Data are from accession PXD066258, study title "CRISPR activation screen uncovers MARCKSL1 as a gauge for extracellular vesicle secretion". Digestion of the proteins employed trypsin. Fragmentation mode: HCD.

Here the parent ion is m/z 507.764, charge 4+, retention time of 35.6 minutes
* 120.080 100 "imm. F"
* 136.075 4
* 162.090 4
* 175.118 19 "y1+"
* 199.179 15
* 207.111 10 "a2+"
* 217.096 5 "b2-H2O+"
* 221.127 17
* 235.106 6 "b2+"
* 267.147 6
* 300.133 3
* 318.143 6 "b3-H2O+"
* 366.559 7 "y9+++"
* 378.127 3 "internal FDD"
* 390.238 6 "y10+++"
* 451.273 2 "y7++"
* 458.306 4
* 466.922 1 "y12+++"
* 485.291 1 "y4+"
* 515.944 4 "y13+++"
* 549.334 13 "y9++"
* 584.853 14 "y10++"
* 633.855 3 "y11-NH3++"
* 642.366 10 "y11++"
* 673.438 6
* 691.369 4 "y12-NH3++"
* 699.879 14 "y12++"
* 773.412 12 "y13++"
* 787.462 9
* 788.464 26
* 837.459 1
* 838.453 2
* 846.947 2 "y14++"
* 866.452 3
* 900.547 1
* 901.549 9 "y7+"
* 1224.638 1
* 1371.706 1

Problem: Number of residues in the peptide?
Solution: 17 residues.

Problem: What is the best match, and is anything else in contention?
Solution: FSTFFDDAPVFRIPGRR
Est. probability: 99%
Not ruled out: none found

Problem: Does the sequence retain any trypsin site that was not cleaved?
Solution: 2 in total, after R12 and R16.

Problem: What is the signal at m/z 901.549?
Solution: The signal at m/z 901.549 corresponds to y7+, namely the last 7 residues (FRIPGRR), charge 1+.

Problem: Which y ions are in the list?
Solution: y1, y4, y7, y9, y10, y11, y12, y13 and y14.

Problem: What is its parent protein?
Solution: Pre-mRNA-splicing factor ATP-dependent RNA helicase DHX16 (DHX16, O60231), residues 560 to 576.